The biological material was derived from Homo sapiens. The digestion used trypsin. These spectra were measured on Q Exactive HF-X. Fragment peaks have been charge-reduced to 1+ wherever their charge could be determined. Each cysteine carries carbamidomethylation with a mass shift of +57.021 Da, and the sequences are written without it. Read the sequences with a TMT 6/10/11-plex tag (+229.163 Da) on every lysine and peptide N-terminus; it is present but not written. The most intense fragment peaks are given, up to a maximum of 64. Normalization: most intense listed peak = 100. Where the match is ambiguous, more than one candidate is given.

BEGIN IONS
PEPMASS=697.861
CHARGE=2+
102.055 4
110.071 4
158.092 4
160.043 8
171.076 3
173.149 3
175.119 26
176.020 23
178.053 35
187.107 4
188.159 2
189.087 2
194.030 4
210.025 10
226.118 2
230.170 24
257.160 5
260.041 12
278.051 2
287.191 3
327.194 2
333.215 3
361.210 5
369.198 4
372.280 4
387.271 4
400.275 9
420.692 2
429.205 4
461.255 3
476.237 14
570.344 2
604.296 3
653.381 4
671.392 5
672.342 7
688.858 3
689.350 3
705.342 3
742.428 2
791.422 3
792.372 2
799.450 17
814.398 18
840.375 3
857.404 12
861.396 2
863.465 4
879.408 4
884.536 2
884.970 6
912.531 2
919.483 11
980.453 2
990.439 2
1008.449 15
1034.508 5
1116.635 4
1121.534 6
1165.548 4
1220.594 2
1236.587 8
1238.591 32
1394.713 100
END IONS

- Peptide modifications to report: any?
  Nope.

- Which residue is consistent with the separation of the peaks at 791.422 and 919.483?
  They sit 128.061 apart, and that matches glutamine (Q) (residue mass 128.059).

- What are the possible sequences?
  MDQTSSEIVR
Confidence: very strong

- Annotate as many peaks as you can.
  y1 at 175.119, y3 at 387.271, y7 at 791.422, y8 at 919.483, y9 at 1034.508, b1 at 361.210, b2 at 476.237, b3 at 604.296, b4 at 705.342, b5 at 792.372, b6 at 879.408, b7 at 1008.449, b8 at 1121.534, b9 at 1220.594, y1-NH3 at 158.092, y2-NH3 at 257.160, b6-H2O at 861.396, b7-H2O at 990.439, a1 at 333.215, a7 at 980.453, parent-H2O 2+ at 688.858, parent-NH3 2+ at 689.350, parent at 1394.713, Imm-E at 102.055, intact tag at 230.170